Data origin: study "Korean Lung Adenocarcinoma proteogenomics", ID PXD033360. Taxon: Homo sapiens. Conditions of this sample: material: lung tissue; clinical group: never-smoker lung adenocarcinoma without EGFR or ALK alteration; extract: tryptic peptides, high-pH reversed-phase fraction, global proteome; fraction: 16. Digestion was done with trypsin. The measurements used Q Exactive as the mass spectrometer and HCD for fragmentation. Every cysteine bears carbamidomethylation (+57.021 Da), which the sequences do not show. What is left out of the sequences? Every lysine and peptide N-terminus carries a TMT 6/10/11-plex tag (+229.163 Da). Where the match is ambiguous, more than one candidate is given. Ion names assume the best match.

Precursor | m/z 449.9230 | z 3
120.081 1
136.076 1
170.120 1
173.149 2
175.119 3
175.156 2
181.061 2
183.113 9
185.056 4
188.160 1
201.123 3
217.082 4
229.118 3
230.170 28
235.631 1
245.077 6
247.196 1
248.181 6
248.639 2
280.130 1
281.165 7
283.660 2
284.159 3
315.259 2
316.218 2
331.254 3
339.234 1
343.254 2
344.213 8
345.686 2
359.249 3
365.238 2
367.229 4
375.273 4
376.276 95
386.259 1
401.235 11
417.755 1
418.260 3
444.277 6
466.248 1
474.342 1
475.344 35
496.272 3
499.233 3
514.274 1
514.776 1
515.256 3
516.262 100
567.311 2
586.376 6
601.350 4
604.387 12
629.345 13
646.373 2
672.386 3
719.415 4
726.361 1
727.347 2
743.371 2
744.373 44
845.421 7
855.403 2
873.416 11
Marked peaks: y1 +K at 376.276 | y2 +V at 475.344 | y3 +E at 604.387 | y4 +D at 719.415 | b1 +N at 344.213 | b2 +G at 401.235 | b3 +D at 516.262 | b4 +L at 629.345 | b5 +D at 744.373 | b6 +E at 873.416 | y1-NH3 at 359.249 | y3-H2O at 586.376 | b3-NH3 at 499.233 | b5-H2O at 726.361 | b5-NH3 at 727.347 | b6-H2O at 855.403 | a1 at 316.218 | a4 at 601.350 | a6 at 845.421 | internal DL-CO at 201.123 | internal DE-CO at 217.082 | internal DL at 229.118 | internal DE at 245.077 | whole tag at 230.170
What it could be:
1) NGDLDEVK, 99%
Elemental formula: C52[13C]8H100N12[15N]2O20 | Mass error: +1.8 ppm | Matched intensity: 80% | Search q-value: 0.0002 | Source protein: Myotrophin (MTPN, P58546) | Measured neutral mass: 1346.747 Da | Order not fixed by the main ion series: none